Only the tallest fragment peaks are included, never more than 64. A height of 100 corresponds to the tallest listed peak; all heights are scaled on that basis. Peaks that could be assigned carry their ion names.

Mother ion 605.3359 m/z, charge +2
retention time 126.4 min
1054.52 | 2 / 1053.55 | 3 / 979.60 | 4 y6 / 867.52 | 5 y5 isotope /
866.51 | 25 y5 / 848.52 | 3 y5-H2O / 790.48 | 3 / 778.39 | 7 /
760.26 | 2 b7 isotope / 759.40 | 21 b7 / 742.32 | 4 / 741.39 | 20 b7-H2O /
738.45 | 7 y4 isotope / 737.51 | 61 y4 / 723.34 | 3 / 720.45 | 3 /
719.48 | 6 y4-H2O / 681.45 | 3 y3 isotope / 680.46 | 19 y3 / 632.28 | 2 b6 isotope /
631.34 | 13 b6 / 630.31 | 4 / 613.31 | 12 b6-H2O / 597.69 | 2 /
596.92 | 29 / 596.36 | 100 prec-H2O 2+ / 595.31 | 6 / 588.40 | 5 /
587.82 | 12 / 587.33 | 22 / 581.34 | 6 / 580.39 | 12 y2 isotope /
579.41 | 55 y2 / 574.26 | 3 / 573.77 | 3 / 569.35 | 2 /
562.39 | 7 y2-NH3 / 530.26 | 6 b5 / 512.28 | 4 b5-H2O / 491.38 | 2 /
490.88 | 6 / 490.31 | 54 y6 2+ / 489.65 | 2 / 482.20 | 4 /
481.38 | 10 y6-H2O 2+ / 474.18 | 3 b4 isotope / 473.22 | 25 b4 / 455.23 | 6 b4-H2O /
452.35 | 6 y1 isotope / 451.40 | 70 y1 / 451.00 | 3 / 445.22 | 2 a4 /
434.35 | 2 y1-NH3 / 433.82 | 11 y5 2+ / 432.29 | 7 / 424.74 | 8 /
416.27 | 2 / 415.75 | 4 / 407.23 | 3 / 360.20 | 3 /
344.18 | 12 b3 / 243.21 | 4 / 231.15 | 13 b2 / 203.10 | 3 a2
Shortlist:
  TEIEGTQK[TMTpro] (99%)
Calculated mass: 1208.6573 Da
Precursor error: -0.1 ppm
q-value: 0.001
From protein: Protein-tyrosine kinase 2-beta (PTK2B, Q14289)
Location: 937-944
Organism: Homo sapiens
Precursor neutral mass: 1208.657 Da

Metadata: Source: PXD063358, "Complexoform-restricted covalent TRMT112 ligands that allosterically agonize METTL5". The analysed material came from Homo sapiens. Conditions of this sample: strain: Ramos; material: cells; extract: streptavidin enrichment of probe-labelled proteins (protein-directed ABPP); method: TMT multiplex, MS3, Orbitrap; multiplexed conditions: DMSO or competitors FWG-1A, FWG-1B, FWG-2A, FWG-2B (50 µM, 3 h) followed by alkyne probes FWG-3A, FWG-3B, FWG-4A, FWG-4B (10 µM, 1 h); fraction: 02. The proteins had been digested by trypsin. Fragment ions were generated by CID. Fragments were measured at unit resolution, so match them within 0.5 m/z.